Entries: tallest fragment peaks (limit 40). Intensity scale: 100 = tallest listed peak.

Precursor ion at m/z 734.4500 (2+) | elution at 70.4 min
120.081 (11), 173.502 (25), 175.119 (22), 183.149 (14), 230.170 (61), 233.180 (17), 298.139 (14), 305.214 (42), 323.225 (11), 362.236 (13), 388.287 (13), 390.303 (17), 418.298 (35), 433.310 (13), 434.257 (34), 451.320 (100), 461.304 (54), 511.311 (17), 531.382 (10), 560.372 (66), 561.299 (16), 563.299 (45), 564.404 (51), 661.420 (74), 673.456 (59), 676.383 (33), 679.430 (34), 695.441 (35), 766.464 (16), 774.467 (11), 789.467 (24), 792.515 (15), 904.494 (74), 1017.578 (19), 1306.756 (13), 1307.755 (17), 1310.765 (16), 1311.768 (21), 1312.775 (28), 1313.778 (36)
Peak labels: 451.320: y1 +K[TMTpro], 564.404: y2 +I, 679.430: y3 +D, 792.515: y4 +L, 434.257: b1 +[TMTpro]-E, 563.299: b2 +E, 676.383: b3 +L, 789.467: b4 +L, 904.494: b5 +D, 1017.578: b6 +I, 433.310: y1-H2O, 661.420: y3-H2O, 305.214: whole tag
Peptide candidates:
1. [TMTpro]-EELLDIK[TMTpro], very low
2. [TMTpro]-EELLDLK[TMTpro], very low
3. [TMTpro]-EELIDLK[TMTpro], very low
I/L variants: identical fragment masses.
Observed mass: 1466.885 Da

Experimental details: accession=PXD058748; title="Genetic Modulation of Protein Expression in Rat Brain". Species sampled: Rattus norvegicus. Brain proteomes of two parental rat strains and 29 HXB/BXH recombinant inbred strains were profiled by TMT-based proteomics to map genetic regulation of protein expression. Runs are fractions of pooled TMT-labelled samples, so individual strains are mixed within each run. Sample details: material: whole brain. Proteins were digested with trypsin. Acquisition details: instrument Orbitrap Fusion, fragmentation HCD.